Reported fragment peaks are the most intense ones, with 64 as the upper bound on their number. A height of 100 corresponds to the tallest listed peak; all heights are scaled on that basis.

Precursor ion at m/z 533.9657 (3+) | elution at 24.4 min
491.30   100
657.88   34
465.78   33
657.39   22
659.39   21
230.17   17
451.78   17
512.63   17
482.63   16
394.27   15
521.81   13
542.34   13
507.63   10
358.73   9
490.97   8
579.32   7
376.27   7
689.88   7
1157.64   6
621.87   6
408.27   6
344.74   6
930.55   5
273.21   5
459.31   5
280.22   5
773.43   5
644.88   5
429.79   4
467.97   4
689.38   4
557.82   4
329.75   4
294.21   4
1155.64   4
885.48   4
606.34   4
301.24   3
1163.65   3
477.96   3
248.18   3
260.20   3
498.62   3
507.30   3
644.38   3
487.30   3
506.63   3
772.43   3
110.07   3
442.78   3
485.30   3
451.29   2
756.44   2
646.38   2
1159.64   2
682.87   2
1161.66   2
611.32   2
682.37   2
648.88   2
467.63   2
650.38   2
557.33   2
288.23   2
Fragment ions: 376.27 [y1] | 294.21 [b1^2] | 358.73 [b2^2] | 408.27 [b3^2] | 930.55 [b4] | 465.78 [b4^2] | 459.31 [y2-CH4SO] | 606.34 [y3-CH4SO] | 512.63 [p-CH4SO^3] | 230.17 [tag ion]
Sequence: (+229.16)-K(+229.16)EVDM(+15.99)M(+15.99)K(+229.16) [probable, 90%]
Mods: a TMT 6/10/11-plex tag on the N-terminus, a TMT 6/10/11-plex tag on K1, oxidation on M5, oxidation on M6 and a TMT 6/10/11-plex tag on K7
Calculated monoisotopic mass: 1598.8980 Da
Error: -14.2 ppm
Bonds covered: 5 of 6
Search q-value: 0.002
Protein: N(G),N(G)-dimethylarginine dimethylaminohydrolase 1 (Ddah1, Q9CWS0)
Location: 100-106
Species: Mus musculus
Order not fixed by the main ion series: none

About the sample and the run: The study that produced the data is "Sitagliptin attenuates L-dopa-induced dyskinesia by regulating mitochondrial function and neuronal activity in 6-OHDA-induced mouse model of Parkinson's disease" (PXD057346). Material from Mus musculus was analysed. Protease for the digest: trypsin. Tandem mass spectra were obtained on Orbitrap Exploris 240 by means of HCD fragmentation.